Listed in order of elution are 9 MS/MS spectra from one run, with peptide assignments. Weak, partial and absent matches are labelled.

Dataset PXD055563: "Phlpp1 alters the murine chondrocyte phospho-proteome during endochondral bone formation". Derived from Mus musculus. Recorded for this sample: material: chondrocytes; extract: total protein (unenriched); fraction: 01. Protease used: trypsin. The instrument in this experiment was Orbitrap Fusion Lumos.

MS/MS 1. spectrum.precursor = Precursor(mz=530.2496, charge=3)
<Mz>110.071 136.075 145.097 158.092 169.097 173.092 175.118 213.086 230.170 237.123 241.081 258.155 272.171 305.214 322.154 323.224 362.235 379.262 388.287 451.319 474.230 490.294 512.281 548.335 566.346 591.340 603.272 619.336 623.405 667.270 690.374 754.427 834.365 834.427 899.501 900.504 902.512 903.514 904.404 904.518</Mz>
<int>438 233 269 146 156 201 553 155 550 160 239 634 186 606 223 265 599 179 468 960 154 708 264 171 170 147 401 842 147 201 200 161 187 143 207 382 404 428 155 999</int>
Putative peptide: [TMTpro]-GQEATEETDM[Oxidation]R with an M+2 precursor
Posterior probability: 0.99
Annotation: 175.118 = y1, 322.154 = y2, 667.270 = y5, 362.235 = b1, 490.294 = b2, 619.336 = b3, 690.374 = b4, 158.092 = y1-NH3, 258.155 = y2-CH4SO, 474.230 = y4-CH4SO, 603.272 = y5-CH4SO, 904.404 = y8-CH4SO, 591.340 = a3, 305.214 = cleaved tag

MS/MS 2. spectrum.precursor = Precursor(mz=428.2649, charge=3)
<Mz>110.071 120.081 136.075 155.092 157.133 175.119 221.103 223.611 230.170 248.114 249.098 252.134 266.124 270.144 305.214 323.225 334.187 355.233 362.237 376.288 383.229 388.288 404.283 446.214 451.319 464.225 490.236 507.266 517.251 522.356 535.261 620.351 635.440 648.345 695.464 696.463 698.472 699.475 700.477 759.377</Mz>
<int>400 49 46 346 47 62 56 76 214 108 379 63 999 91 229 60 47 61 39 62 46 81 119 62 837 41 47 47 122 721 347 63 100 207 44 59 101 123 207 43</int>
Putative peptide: HQPTAIIAK[TMTpro]
Posterior probability: 0.99
Annotation: 451.319 = y1, 522.356 = y2, 635.440 = y3, 266.124 = b2, 464.225 = b4, 535.261 = b5, 648.345 = b6, 248.114 = b2-H2O, 249.098 = b2-NH3, 446.214 = b4-H2O, 223.611 = b4-H2O++, 517.251 = b5-H2O, 507.266 = a5, 620.351 = a6, 252.134 = internal-PTA-H2O, 270.144 = internal-PTA, 383.229 = internal-PTAI, 110.071 = immonium H, 305.214 = cleaved tag

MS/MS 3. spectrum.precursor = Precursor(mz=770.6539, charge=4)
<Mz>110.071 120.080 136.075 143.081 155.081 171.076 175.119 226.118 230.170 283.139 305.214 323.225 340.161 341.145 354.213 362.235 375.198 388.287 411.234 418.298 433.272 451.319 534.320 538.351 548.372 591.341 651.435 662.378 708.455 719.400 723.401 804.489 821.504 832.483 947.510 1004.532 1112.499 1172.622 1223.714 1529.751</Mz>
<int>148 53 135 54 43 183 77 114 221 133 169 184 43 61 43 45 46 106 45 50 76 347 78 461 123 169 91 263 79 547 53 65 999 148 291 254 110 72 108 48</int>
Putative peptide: [TMTpro]-GATGAGLDGPAGDQGYQGPQGVP[Oxidation]GISK[TMTpro]
Posterior probability: 0.75
Other contenders: other, 0.25
Annotation: 451.319 = y1, 538.351 = y2, 651.435 = y3, 708.455 = y4, 821.504 = y5, 362.235 = b1, 433.272 = b2, 534.320 = b3, 591.341 = b4, 662.378 = b5, 719.400 = b6, 832.483 = b7, 947.510 = b8, 1004.532 = b9, 1172.622 = b11, 1529.751 = b15, 804.489 = a7, 143.081 = internal-P[Oxidation]G-CO, 155.081 = internal-GP, 171.076 = internal-P[Oxidation]G, 226.118 = internal-PQ, 283.139 = internal-QGP, 340.161 = internal-GPQG, 341.145 = internal-DGPA, 136.075 = immonium Y, 305.214 = cleaved tag

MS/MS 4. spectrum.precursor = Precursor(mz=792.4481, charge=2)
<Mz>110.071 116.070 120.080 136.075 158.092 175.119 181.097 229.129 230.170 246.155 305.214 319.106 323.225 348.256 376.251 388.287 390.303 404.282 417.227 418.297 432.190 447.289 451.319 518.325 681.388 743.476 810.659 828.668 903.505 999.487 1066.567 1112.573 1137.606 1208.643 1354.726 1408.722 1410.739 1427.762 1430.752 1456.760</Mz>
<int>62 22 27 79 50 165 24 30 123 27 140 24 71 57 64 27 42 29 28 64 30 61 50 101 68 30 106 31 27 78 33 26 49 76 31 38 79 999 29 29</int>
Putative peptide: [TMTpro]-AAAYC[Carbamidomethyl]TGLLLAR
Posterior probability: 0.99
Annotation: 175.119 = y1, 246.155 = y2, 743.476 = y7, 903.505 = y8, 1066.567 = y9, 1137.606 = y10, 1208.643 = y11, 376.251 = b1, 447.289 = b2, 518.325 = b3, 681.388 = b4, 999.487 = b7, 1112.573 = b8, 158.092 = y1-NH3, 229.129 = y2-NH3, 348.256 = a1, 319.106 = internal-C[Carbamidomethyl]TG, 432.190 = internal-C[Carbamidomethyl]TGL, 136.075 = immonium Y, 305.214 = cleaved tag

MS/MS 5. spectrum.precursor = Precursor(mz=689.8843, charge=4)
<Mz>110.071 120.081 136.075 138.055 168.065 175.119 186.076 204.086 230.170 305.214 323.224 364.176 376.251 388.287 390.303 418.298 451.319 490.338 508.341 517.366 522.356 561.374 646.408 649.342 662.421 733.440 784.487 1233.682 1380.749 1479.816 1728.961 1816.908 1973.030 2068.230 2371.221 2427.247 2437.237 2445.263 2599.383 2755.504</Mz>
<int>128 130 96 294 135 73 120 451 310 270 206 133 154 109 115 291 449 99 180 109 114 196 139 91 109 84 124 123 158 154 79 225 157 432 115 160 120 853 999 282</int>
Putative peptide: [TMTpro]-IVESPELSK[TMTpro]DEDYLGK[TMTpro] + a sodium ion in place of a proton (+21.982 Da) (site open)
Posterior probability: 0.90
Annotation: 451.319 = y1, 508.341 = y2, 784.487 = y4, 418.298 = b1, 517.366 = b2, 646.408 = b3, 733.440 = b4, 1728.961 = b10, 1973.030 = b12, 390.303 = a1, 136.075 = immonium Y, 305.214 = cleaved tag

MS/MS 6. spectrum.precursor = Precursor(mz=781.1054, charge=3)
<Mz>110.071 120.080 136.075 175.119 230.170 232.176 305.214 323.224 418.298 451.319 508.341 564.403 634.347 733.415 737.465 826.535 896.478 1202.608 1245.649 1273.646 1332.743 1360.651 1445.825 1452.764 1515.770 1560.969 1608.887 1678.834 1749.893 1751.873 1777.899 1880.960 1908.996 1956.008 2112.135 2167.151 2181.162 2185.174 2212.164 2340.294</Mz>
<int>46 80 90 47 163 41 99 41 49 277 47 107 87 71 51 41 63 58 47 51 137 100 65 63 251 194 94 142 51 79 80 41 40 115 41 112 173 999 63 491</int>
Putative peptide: unassigned

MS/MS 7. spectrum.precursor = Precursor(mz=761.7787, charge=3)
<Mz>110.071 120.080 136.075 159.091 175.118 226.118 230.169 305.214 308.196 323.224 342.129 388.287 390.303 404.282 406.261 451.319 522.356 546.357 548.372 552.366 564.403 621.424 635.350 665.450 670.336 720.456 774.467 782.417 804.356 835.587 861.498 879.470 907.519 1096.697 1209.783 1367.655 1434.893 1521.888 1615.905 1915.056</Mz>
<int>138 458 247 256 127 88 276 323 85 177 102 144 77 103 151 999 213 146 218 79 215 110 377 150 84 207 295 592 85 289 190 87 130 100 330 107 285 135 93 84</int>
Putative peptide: [TMTpro]-MAQFPPLVAEDITLK[TMTpro] with an M+2 precursor
Posterior probability: 0.90
Annotation: 451.319 = y1, 564.403 = y2, 665.450 = y3, 635.350 = b3, 782.417 = b4, 879.470 = b5, 308.196 = internal-PPL, 120.080 = immonium F, 305.214 = cleaved tag

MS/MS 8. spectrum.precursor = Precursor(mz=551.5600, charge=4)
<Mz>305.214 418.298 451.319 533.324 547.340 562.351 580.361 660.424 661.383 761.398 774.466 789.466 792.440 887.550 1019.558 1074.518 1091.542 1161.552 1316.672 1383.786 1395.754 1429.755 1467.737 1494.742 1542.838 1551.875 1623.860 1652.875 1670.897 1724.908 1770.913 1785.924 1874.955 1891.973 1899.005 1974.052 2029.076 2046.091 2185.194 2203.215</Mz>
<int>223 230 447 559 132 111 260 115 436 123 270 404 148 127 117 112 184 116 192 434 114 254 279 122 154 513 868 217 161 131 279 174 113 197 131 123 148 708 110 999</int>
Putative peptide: [TMTpro]-LDQLIYIPLPDEK[TMTpro] plus a calcium ion in place of two protons (+37.947 Da), site not determined
Posterior probability: 0.90
Annotation: 451.319 = y1, 580.361 = y2, 1316.672 = y8, 1429.755 = y9, 1542.838 = y10, 1670.897 = y11, 1785.924 = y12, 418.298 = b1, 533.324 = b2, 661.383 = b3, 774.466 = b4, 887.550 = b5, 1623.860 = b11, 562.351 = y2-H2O, 1652.875 = y11-H2O, 2203.215 = prec, 305.214 = cleaved tag

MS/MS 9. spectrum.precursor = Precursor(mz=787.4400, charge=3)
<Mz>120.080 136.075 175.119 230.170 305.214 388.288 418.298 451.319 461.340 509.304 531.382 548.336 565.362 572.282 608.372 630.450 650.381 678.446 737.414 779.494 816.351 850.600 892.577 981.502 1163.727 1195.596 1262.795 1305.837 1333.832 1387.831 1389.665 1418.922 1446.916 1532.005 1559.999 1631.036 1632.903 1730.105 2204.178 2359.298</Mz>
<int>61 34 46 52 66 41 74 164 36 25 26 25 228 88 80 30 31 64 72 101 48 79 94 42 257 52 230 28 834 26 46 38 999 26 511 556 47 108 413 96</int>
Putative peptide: [TMTpro]-ILVVIEPLLIDEDYYAR, carrying a sodium ion in place of a proton (+21.982 Da) at an undetermined site
Posterior probability: 0.40
Other contenders: other, 0.60
Annotation: 175.119 = y1, 572.282 = y4, 816.351 = y6, 418.298 = b1, 531.382 = b2, 630.450 = b3, 136.075 = immonium Y, 305.214 = cleaved tag